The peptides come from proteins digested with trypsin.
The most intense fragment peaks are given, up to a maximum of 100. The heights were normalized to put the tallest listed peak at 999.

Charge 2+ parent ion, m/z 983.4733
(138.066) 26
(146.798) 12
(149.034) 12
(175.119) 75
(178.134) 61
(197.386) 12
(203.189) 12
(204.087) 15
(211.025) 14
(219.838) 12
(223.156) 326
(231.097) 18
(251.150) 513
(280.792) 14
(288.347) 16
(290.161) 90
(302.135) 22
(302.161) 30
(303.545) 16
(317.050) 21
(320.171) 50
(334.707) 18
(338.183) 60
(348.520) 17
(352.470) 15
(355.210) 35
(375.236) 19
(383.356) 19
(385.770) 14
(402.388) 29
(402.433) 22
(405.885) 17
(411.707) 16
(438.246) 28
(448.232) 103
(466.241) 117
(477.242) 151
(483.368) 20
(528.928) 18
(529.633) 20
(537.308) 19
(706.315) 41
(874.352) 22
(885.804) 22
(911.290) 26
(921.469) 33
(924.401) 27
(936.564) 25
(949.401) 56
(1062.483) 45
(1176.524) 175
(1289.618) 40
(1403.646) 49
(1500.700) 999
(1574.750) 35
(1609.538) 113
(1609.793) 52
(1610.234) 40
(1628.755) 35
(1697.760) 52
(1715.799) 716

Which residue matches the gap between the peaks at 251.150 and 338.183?
The residue matching the gap of 87.033 is serine (S), residue mass 87.032.

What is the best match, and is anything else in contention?
HLSQPNLNINENDSTNR - 99%

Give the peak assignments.
1500.700  y13
1715.799  y15
251.150  b2
223.156  a2
1176.524  y10
477.242  y4
466.241  b4
448.232  b4-H2O
175.119  y1
338.183  b3
949.401  y8
1697.760  y15-H2O
320.171  b3-H2O
1403.646  y12
1062.483  y9
706.315  y6
1289.618  y11
1628.755  y14
438.246  a4

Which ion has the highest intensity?
The ion y13 gives the peak at m/z 1500.700; it corresponds to the last 13 residues (PNLNINENDSTNR), charge 1+.

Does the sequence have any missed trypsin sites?
No, none.